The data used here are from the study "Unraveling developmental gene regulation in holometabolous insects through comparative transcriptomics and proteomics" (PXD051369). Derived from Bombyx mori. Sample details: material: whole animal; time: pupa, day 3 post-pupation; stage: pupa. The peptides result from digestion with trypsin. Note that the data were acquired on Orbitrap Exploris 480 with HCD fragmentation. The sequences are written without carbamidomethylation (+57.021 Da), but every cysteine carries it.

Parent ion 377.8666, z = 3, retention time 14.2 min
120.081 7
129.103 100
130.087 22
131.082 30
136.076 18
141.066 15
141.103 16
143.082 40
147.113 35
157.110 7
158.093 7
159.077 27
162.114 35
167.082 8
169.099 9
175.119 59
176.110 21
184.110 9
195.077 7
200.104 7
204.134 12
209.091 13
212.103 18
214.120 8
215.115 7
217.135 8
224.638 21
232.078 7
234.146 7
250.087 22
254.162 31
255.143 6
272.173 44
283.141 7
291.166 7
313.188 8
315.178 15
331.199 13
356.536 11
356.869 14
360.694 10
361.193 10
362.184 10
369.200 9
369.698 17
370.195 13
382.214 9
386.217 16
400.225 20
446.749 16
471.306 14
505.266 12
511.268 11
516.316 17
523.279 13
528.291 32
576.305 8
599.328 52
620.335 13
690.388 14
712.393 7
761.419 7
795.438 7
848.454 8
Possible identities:
#1 RPPPPHM[+15.9949]QR (0.55)
#2 KGSFFFSPSK (0.10)
The evidence is split between these peptides.
Measured neutral mass: 1130.578 Da
Identified fragments, assuming the first: 175.119 y1 | 528.291 b5-NH3 | 254.162 b2 | 224.638 b4++ | 176.110 b3++ | 386.217 y3-CH4SO | 356.536 parent-CH4SO+++ | 157.110 y1-H2O | 158.093 y1-NH3